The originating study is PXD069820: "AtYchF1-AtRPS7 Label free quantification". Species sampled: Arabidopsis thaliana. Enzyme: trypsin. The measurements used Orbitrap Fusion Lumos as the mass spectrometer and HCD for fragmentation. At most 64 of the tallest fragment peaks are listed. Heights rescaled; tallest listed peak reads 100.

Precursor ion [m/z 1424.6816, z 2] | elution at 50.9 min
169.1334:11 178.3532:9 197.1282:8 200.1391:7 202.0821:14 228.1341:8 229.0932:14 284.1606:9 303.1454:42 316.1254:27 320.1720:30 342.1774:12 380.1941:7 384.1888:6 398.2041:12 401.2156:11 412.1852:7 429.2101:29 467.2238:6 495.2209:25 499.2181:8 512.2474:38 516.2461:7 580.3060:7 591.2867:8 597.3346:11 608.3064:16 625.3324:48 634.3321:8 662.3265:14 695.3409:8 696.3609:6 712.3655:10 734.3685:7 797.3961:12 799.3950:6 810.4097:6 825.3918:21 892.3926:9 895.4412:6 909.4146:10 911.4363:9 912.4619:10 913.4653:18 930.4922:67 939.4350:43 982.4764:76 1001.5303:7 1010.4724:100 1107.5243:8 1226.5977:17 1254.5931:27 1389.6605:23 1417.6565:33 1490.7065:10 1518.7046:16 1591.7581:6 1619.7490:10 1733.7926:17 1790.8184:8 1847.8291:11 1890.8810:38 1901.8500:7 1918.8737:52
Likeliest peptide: YRPSSAYNAPFYTTNGGAPVSNNISSL
Probability: 0.99
PTMs: none
Elemental formula: C126H186N34O42
Theoretical neutral mass: 2847.3464 Da
Precursor mass error: +0.8 ppm
Matched intensity: 84%
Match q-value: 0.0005
Assignments: {"PV-CO internal": 169.1334, "PV internal": 197.1282, "NI-CO internal": 200.1391, "SN internal": 202.0821, "NI internal": 228.1341, "NN internal": 229.0932, "PVS internal": 284.1606, "b2-NH3": 303.1454, "SNN internal": 316.1254, "b2": 320.1720, "NNI internal": 342.1774, "PVSN internal": 398.2041, "FYT internal": 412.1852, "SNNI internal": 429.2101, "PVSNN internal": 512.2474, "b5": 591.2867, "PVSNNI internal": 625.3324, "a6": 634.3321, "b6": 662.3265, "y7": 734.3685, "a7": 797.3961, "b7": 825.3918, "a8": 911.4363, "y9-NH3": 913.4653, "y9": 930.4922, "b8": 939.4350, "a9": 982.4764, "y10": 1001.5303, "b9": 1010.4724, "b10": 1107.5243, "a11": 1226.5977, "b11": 1254.5931, "a12": 1389.6605, "b12": 1417.6565, "a13": 1490.7065, "b13": 1518.7046, "a14": 1591.7581, "b14": 1619.7490, "b15": 1733.7926, "b16": 1790.8184, "b17": 1847.8291, "a18": 1890.8810, "b18-NH3": 1901.8500, "b18": 1918.8737}